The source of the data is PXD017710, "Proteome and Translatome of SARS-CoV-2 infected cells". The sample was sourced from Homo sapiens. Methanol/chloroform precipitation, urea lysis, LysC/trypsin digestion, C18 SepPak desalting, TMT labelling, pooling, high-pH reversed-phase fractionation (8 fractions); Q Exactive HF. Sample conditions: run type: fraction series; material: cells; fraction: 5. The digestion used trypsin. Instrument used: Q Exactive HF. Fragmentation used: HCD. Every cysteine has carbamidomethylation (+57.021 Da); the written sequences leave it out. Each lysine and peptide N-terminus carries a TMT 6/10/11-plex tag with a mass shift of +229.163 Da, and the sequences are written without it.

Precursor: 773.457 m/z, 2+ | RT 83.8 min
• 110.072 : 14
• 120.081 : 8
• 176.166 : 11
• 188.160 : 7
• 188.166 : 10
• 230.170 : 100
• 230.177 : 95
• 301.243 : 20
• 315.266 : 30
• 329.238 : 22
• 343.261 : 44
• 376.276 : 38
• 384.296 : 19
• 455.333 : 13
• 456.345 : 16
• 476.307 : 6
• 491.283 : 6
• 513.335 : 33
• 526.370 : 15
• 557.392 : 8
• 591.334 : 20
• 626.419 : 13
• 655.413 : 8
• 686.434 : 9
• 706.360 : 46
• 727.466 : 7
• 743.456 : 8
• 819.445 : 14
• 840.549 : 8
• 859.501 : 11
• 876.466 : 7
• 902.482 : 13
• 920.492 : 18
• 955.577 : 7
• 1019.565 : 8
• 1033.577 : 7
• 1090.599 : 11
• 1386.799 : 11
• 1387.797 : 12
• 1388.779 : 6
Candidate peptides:
#1 VFDDLTLHK (99%)
Elemental formula: C66[13C]8H118N14[15N]2O19
Calculated mass: 1544.8968 Da
Matched intensity: 52%
Neutral mass: 1544.899 Da
Marked peaks:
• 110.072 : 14 <immonium H>
• 120.081 : 8 <immonium F>
• 176.166 : 11 <n/a>
• 188.160 : 7 <n/a>
• 188.166 : 10 <n/a>
• 230.170 : 100 <cleaved tag>
• 230.177 : 95 <n/a>
• 301.243 : 20 <a(1)>
• 315.266 : 30 <n/a>
• 329.238 : 22 <b(1)>
• 343.261 : 44 <n/a>
• 376.276 : 38 <y(1)>
• 384.296 : 19 <n/a>
• 455.333 : 13 <n/a>
• 456.345 : 16 <n/a>
• 476.307 : 6 <b(2)>
• 491.283 : 6 <n/a>
• 513.335 : 33 <y(2)>
• 526.370 : 15 <n/a>
• 557.392 : 8 <n/a>
• 591.334 : 20 <b(3)>
• 626.419 : 13 <y(3)>
• 655.413 : 8 <n/a>
• 686.434 : 9 <n/a>
• 706.360 : 46 <b(4)>
• 727.466 : 7 <y(4)>
• 743.456 : 8 <n/a>
• 819.445 : 14 <b(5)>
• 840.549 : 8 <y(5)>
• 859.501 : 11 <n/a>
• 876.466 : 7 <n/a>
• 902.482 : 13 <b(6)-H2O>
• 920.492 : 18 <b(6)>
• 955.577 : 7 <y(6)>
• 1019.565 : 8 <n/a>
• 1033.577 : 7 <b(7)>
• 1090.599 : 11 <n/a>
• 1386.799 : 11 <n/a>
• 1387.797 : 12 <n/a>
• 1388.779 : 6 <n/a>